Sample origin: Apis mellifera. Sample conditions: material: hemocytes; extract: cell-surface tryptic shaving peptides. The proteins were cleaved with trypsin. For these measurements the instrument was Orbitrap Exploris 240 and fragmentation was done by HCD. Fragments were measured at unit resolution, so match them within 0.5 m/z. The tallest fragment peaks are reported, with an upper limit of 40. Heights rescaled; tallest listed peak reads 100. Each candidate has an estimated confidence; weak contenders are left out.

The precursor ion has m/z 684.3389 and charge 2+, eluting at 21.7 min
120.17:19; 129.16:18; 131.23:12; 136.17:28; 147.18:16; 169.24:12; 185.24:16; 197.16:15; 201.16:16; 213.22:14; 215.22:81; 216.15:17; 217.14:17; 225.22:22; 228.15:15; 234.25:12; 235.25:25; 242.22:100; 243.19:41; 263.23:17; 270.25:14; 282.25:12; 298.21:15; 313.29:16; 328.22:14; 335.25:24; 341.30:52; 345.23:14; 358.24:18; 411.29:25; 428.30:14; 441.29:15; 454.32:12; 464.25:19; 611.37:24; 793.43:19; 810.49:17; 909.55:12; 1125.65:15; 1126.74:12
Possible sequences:
1) LEDTVQAFETSK | 99%
Modified residues: none
Molecular formula: C59H94N14O23
Mass error: +1.2 ppm
Intensity explained: 41%
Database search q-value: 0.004
Protein's organism: Apis mellifera
Observed mass: 1366.663 Da
Peak assignments: imm F 120.17 | y1-H2O 129.16 | y1 147.18 | a2 215.22 | y2-NH3 217.14 | b2-H2O 225.22 | y2 234.25 | y3 335.25 | b3 358.24 | b4-H2O 441.29 | y4 464.25 | y5 611.37 | y7-NH3 793.43 | y7 810.49 | y8 909.55 | y10 1125.65 | y10+i 1126.74